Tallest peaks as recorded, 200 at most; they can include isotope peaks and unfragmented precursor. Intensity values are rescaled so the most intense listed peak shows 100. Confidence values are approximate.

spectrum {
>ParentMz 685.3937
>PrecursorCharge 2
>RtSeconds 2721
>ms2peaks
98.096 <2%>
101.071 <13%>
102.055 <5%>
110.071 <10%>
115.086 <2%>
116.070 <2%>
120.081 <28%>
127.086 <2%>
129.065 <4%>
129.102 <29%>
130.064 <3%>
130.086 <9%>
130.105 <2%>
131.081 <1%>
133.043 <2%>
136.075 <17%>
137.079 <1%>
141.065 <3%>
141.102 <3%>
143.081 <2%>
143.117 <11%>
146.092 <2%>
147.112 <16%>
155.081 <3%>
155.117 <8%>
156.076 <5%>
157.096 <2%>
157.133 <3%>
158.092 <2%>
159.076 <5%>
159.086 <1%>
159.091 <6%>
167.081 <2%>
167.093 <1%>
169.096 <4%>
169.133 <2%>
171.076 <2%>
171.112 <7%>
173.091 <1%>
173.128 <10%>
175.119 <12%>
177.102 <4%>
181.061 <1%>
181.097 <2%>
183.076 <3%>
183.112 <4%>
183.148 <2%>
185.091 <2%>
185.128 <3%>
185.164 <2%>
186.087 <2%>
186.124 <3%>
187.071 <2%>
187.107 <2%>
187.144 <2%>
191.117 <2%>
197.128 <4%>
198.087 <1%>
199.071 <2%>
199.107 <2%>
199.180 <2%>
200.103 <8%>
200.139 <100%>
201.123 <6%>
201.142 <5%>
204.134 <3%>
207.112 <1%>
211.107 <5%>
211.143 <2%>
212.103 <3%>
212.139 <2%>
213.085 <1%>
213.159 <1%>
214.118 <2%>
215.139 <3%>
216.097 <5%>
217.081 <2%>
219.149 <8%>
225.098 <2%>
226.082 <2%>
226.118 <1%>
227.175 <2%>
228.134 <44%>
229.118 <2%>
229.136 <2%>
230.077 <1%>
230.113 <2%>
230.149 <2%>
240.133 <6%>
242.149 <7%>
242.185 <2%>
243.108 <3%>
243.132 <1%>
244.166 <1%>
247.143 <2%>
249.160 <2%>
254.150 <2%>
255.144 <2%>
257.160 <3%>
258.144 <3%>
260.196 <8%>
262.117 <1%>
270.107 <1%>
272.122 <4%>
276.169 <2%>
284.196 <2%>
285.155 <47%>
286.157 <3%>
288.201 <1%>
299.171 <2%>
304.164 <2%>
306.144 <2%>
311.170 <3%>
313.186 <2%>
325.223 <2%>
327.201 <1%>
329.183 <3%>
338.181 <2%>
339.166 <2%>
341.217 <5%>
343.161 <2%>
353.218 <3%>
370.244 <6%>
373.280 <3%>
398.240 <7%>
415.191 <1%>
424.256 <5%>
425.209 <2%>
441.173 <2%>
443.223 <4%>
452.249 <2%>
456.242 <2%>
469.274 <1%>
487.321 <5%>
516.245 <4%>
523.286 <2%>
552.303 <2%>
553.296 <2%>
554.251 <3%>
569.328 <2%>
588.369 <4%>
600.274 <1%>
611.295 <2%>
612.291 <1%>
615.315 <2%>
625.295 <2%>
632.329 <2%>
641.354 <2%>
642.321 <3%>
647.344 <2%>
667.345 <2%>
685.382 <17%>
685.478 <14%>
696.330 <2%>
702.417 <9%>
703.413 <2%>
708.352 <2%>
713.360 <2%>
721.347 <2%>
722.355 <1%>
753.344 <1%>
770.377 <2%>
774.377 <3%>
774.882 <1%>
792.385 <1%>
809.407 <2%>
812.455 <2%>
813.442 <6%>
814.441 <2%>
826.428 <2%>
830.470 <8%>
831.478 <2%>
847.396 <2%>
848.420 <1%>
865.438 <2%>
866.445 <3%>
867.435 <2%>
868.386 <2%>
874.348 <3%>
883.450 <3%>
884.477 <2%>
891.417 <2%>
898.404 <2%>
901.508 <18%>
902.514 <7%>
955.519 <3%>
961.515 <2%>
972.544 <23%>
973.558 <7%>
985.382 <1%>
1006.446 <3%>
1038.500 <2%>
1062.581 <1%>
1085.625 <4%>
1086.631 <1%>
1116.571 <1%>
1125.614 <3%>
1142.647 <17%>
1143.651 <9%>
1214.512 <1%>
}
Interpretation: (cam)-GLGLAAQNTNLLK, weak
Neutral mass: 1368.773 Da
Fragment matches: 200.139 [a2] | 285.155 [b3] | 228.134 [b2] | 129.102 [y1-H2O] | 972.544 [y9] | 901.508 [y8] | 1142.647 [y11] | 147.112 [y1] | 101.071 [imm Q] | 143.117 [int LG-CO] | 702.417 [y6] | 130.086 [y1-NH3] | 1143.651 [y11+i] | 830.470 [y7] | 260.196 [y2] | 200.103 [int AQ] | 171.112 [int LG] | 902.514 [y8+i] | 398.240 [b4] | 242.149 [int GLA] | 370.244 [a4] | 813.442 [y7-NH3] | 201.142 [a2+i] | 341.217 [int NLL] | 487.321 [y4] | 216.097 [int NT] | 588.369 [y5] | 1085.625 [y10] | 443.223 [int NTNL] | 257.160 [a3] | 286.157 [b3+i] | 373.280 [y3] | 185.128 [int LA] | 157.133 [int LA-CO] | 955.519 [y9-NH3] | 1125.614 [y11-NH3] | 311.170 [int TNL-H2O] | 329.183 [int TNL] | 243.108 [int QN] | 884.477 [y8-NH3] | 115.086 [int AA-CO] | 143.081 [int AA] | 313.186 [int GLAA] | 130.105 [y1-H2O+i] | 229.136 [b2+i] | 227.175 [int LL] | 199.180 [int LL-CO] | 814.441 [y7-NH3+i] | 242.185 [y2-H2O] | 812.455 [y7-H2O] | 831.478 [y7+i] | 284.196 [int LGL] | 415.191 [int AQNT] | 469.274 [b5] | 198.087 [int NT-H2O] | 1086.631 [y10+i]

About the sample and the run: This one is from Phaeodactylum tricornutum. The sample: material: cells. The proteins were cleaved with trypsin. Instrument for these spectra: Q Exactive Plus.